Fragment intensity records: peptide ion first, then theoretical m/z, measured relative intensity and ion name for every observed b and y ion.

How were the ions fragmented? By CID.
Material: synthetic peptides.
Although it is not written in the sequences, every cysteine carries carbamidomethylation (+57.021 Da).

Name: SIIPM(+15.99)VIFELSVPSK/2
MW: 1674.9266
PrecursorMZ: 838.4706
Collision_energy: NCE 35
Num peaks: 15
314.207 2 b3
331.198 10 y3
430.266 3 y4
517.298 2 y5
630.382 1 y6
681.871 100 y12^2
738.413 9 y13^2
770.448 1 b7
906.493 3 y8
1019.577 3 y9
1118.646 1 y10
1159.643 2 b10
1246.675 2 b11
1345.744 3 b12
1362.734 15 y12

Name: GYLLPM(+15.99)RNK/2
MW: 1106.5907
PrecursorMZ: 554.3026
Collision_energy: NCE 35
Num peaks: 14
221.092 19 b2
331.176 7 y5^2
334.176 66 b3
387.718 16 y6^2
417.257 7 y3
444.260 12 y7^2
447.260 14 b4
525.792 2 y8^2
564.292 2 y4
661.345 100 y5
774.429 19 y6
847.449 2 b7
887.513 3 y7
961.492 3 b8

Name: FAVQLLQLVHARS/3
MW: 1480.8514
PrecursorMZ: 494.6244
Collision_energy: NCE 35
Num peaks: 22
219.113 23 b2
235.627 2 y4^2
285.161 1 y5^2
318.181 6 b3
333.188 2 y3
341.703 4 y6^2
405.733 7 y7^2
446.240 4 b4
462.275 31 y8^2
470.247 6 y4
518.817 29 y9^2
559.324 4 b5
569.315 3 y5
575.343 8 b10^2
582.846 48 y10^2
632.380 100 y11^2
667.899 29 y12^2
672.408 2 b6
682.399 2 y6
800.466 1 b7
810.458 2 y7
913.551 1 b8

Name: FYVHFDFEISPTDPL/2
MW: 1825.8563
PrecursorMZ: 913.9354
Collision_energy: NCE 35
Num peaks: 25
311.139 1 b2
344.182 6 y3
542.282 63 y5
543.240 18 b8^2
547.266 1 b4
599.782 1 b9^2
629.314 77 y6
643.298 3 b10^2
694.335 3 b5
709.335 1 y12^2
742.398 8 y7
799.862 9 b13^2
809.362 6 b6
840.401 4 y14^2
848.388 15 b14^2
871.441 11 y8
956.430 10 b7
1018.509 4 y9
1085.473 13 b8
1198.557 100 b9
1280.604 1 y11
1285.589 70 b10
1417.663 1 y12
1483.689 5 b12
1598.716 51 b13

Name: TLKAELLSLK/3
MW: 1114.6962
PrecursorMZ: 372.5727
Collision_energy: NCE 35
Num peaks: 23
147.113 8 y1
174.118 2 y3^2
215.139 18 b2
230.660 24 y4^2
260.197 7 y2
272.160 10 b5^2
287.202 10 y5^2
328.703 33 b6^2
343.234 2 b3
347.229 98 y3
351.723 3 y6^2
385.245 21 b7^2
414.271 4 b4
428.761 9 b8^2
451.289 100 y8^2
460.313 64 y4
485.303 3 b9^2
507.832 43 y9^2
543.314 24 b5
573.397 11 y5
656.398 39 b6
769.482 1 b7
773.477 3 y7

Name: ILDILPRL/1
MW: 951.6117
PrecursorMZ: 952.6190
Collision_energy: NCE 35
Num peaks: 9
342.202 4 b3
385.256 7 y3
455.286 4 b4
498.340 22 y4
568.370 2 b5
611.424 100 y5
726.451 6 y6
821.524 9 b7
839.535 48 y7

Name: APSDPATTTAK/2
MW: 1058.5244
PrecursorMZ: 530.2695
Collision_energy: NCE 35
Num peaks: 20
169.097 7 b2
256.129 4 b3
319.198 3 y3
345.195 28 y7^2
371.156 48 b4
420.245 5 y4
446.225 4 y9^2
468.209 5 b5
494.751 88 y10^2
521.293 59 y5
539.246 2 b6
592.330 4 y6
640.294 2 b7
689.383 100 y7
741.341 1 b8
804.410 17 y8
842.389 2 b9
891.442 51 y9
913.426 4 b10
988.495 3 y10

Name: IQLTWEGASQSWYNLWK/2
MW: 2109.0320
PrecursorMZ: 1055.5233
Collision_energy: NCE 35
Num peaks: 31
333.192 8 y2
446.276 17 y3
560.319 42 y4
642.361 17 b5
723.382 25 y5
734.846 8 y12^2
771.404 25 b6
827.886 17 y13^2
828.425 17 b7
878.410 17 y14^2
899.462 50 b8
909.462 58 y6
934.952 33 y15^2
986.494 25 b9
996.494 100 y7
998.981 33 y16^2
1114.553 25 b10
1124.552 33 y8
1201.585 33 b11
1211.584 58 y9
1282.621 25 y10
1339.643 100 y11
1387.664 8 b12
1468.686 42 y12
1550.727 17 b13
1654.765 33 y13
1664.770 8 b14
1755.812 25 y14
1777.854 17 b15
1868.897 25 y15
1963.934 8 b16

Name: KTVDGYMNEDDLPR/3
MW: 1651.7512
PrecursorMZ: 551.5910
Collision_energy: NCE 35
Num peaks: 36
175.119 5 y1
193.132 2 y3^2
230.150 3 b2
250.645 2 y4^2
251.137 3 b5^2
272.172 62 y2
308.158 10 y5^2
329.218 12 b3
332.669 4 b6^2
372.680 11 y6^2
385.256 35 y3
398.189 14 b7^2
429.701 43 y7^2
444.245 13 b4
455.210 25 b8^2
495.221 55 y8^2
500.283 79 y4
501.267 32 b5
519.732 80 b9^2
576.753 5 y9^2
577.245 53 b10^2
605.264 9 y10^2
615.310 100 y5
634.759 30 b11^2
662.777 9 y11^2
664.330 72 b6
691.301 40 b12^2
712.312 18 y12^2
739.827 5 b13^2
744.352 38 y6
762.835 16 y13^2
795.371 47 b7
858.395 26 y7
909.413 13 b8
989.436 6 y8
1038.456 3 b9

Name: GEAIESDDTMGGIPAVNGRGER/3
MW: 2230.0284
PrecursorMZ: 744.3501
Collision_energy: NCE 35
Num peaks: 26
258.108 10 b3
259.146 1 y4^2
344.678 3 y6^2
371.193 9 b4
429.731 2 y8^2
478.257 28 y9^2
500.235 7 b5
534.799 3 y10^2
563.310 6 y11^2
587.267 5 b6
591.821 18 y12^2
657.341 12 y13^2
688.349 3 y6
702.294 4 b7
707.865 16 y14^2
765.378 15 y15^2
817.321 2 b8
822.892 31 y16^2
866.408 100 y17^2
918.369 3 b9
930.929 96 y18^2
987.471 31 y19^2
1022.989 26 y20^2
1028.966 1 b21^2
1049.409 3 b10
1276.536 5 b13

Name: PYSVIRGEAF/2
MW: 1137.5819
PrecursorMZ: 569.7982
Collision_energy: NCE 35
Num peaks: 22
166.086 5 y1
237.123 9 y2
261.123 25 b2
348.155 11 b3
358.708 3 b6^2
366.166 1 y3
387.219 27 b7^2
423.187 12 y4
447.224 7 b4
451.740 18 b8^2
487.259 59 b9^2
521.272 2 y9^2
560.308 77 b5
579.289 14 y5
692.373 29 y6
716.409 13 b6
773.430 2 b7
791.441 15 y7
878.473 100 y8
902.473 14 b8
973.510 15 b9
1041.536 11 y9

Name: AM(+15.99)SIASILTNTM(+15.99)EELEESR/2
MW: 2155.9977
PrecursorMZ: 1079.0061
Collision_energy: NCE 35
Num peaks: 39
306.112 2 b3
391.194 8 y3
419.196 4 b4
490.233 3 b5
520.236 17 y4
577.265 2 b6
627.269 4 y10^2
633.320 15 y5
690.349 14 b7
734.335 3 y12^2
762.363 14 y6
790.877 2 y13^2
803.433 10 b8
834.393 2 y14^2
869.912 5 y15^2
891.405 17 y7
904.481 7 b9
926.454 3 y16^2
969.970 9 y17^2
1018.524 11 b10
1038.441 51 y8
1043.488 8 y18^2
1119.571 4 b11
1139.489 33 y9
1253.531 49 y10
1266.607 3 b12
1354.579 96 y11
1395.649 7 b13
1467.663 100 y12
1524.692 6 b14
1580.747 20 y13
1637.776 8 b15
1667.779 26 y14
1738.816 14 y15
1766.819 8 b16
1851.900 2 y16
1895.861 5 b17
1938.932 1 y17
1982.893 3 b18